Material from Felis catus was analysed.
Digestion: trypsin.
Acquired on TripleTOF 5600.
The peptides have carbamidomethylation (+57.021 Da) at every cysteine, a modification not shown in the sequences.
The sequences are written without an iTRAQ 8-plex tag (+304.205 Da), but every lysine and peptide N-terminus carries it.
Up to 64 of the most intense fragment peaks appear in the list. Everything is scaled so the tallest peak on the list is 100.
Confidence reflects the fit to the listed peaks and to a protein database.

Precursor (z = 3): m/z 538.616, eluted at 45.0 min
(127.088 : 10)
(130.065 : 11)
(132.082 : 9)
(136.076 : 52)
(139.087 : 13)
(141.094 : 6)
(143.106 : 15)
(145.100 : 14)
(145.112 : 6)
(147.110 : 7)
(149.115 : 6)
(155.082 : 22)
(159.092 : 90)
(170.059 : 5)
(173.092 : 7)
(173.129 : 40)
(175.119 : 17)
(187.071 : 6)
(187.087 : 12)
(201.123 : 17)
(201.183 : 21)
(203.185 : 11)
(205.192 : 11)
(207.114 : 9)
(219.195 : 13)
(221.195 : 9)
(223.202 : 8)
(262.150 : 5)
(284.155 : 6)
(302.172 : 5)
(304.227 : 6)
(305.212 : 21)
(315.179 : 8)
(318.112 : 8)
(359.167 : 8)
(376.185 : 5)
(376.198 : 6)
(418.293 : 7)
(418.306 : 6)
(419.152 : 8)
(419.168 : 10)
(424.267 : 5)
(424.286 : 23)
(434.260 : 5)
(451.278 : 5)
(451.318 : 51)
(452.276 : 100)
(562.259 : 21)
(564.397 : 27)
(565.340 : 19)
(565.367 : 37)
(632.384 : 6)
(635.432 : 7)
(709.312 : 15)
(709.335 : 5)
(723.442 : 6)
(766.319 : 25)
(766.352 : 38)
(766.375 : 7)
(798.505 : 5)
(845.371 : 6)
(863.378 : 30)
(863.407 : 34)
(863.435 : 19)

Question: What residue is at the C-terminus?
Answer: R, that is, arginine.

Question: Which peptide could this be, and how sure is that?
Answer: FLWPGFGENSR, very strong

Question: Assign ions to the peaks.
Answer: 175.12: y1 | 262.15: y2 | 376.20: y3 | 562.26: y5 | 709.34: y6 | 766.35: y7 | 863.41: y8 | 452.28: b1 | 565.37: b2 | 359.17: y3-NH3 | 424.29: a1 | 723.44: a3 | 159.09: immonium W | 305.21: intact tag

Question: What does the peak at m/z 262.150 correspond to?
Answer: m/z 262.150 is y2: the last 2 residues (SR), charge 1+.

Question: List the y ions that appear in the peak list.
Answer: y1, y2, y3, y5, y6, y7 and y8.